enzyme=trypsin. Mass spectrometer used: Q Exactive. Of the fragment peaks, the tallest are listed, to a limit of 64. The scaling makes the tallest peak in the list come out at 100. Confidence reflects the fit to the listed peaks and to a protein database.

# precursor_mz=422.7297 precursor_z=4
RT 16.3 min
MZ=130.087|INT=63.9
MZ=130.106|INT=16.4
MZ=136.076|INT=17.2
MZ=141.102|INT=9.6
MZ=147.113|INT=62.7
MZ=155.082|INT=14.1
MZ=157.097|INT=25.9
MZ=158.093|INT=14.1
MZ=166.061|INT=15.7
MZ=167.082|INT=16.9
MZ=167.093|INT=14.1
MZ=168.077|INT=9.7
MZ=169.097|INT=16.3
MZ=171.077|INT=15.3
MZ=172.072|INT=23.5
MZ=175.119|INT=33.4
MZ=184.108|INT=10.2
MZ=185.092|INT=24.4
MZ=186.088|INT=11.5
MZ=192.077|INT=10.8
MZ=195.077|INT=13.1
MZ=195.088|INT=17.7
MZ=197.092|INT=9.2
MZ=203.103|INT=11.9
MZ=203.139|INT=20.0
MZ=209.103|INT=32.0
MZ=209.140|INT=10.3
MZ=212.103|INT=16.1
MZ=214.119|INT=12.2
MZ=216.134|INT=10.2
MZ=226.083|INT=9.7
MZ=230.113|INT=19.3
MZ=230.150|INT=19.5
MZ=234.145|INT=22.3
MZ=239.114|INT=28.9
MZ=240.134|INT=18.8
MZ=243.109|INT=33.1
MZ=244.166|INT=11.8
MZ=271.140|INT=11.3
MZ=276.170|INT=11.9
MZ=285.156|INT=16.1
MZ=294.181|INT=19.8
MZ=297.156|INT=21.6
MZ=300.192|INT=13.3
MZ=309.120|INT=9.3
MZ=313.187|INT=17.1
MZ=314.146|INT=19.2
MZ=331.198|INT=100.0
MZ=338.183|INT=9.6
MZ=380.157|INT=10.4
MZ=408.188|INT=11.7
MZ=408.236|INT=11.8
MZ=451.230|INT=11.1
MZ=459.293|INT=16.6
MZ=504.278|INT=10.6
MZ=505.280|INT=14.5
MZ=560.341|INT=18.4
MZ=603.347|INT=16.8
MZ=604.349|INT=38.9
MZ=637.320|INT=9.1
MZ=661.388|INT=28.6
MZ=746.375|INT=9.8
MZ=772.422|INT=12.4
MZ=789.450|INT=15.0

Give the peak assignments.
130.09 y1-NH3
147.11 y1
157.10 y3-H2O++
197.09 b2-NH3
214.12 b2
216.13 y2-H2O
230.15 y4++
234.15 y2
243.11 int(NGA)
271.14 b3
285.16 int(QGV)
313.19 y3-H2O
314.15 int(NGAA)
331.20 y3
459.29 y4
560.34 y5
661.39 y6
772.42 y7-NH3
789.45 y7

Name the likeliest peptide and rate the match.
VNGAATTQGVQTTKPSK (prob. 99%)

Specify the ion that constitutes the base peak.
It is y3 at m/z 331.198: the last 3 residues (PSK), charge 1+.

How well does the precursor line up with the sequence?
Expected m/z 422.7298; deviation -0.2 ppm.

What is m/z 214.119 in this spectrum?
The peak at m/z 214.119 comes from b2, that is, the first 2 residues (VN), charge 1+.